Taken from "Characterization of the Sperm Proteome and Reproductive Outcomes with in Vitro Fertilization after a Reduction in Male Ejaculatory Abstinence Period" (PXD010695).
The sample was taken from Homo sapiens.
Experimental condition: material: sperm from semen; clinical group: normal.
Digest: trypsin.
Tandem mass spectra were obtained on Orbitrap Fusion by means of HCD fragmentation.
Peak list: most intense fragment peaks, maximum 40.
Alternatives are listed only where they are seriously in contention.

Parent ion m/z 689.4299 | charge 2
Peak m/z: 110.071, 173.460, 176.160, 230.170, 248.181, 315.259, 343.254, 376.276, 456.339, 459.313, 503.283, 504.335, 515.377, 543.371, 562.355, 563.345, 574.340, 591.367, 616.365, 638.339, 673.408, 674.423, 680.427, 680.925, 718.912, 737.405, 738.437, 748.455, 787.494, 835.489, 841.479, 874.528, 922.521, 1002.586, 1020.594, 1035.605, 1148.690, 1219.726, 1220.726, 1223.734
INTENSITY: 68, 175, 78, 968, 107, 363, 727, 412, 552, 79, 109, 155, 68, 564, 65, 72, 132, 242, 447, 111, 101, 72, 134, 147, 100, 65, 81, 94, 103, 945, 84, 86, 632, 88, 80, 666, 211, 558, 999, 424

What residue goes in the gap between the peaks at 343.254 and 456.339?
The gap is 113.085, which matches leucine or isoleucine (L/I), residue mass 113.084.

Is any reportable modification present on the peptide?
Yes. To be listed: a TMT 6/10/11-plex tag on the N-terminus and a TMT 6/10/11-plex tag on K8.

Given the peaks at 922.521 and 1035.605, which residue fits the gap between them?
Delta = 113.084; match: leucine or isoleucine (L/I) (residue mass 113.084).

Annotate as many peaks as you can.
y1+: 376.276
y2+: 504.335
y3+: 591.367
y4+: 738.437
y5+: 835.489
y6+: 922.521
y7+: 1035.605
b1+: 343.254
b2+: 456.339
b3+: 543.371
b5+: 787.494
b6+: 874.528
b7+: 1002.586
y3-NH3+: 574.340
a1+: 315.259
a3+: 515.377
parent-H2O++: 680.427
whole tag: 230.170
parent-H2O++ 13C: 680.925

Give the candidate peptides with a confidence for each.
[TMT6plex]-ILSPFSQK[TMT6plex] (99%)

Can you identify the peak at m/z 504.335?
m/z 504.335: y2+, the last 2 residues (QK), charge 1+.

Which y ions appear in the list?
y1, y2, y3, y4, y5, y6 and y7.

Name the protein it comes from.
DmX-like protein 1 (DMXL1, Q9Y485), residues 922 to 929.

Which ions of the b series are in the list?
b1, b2, b3, b5, b6 and b7.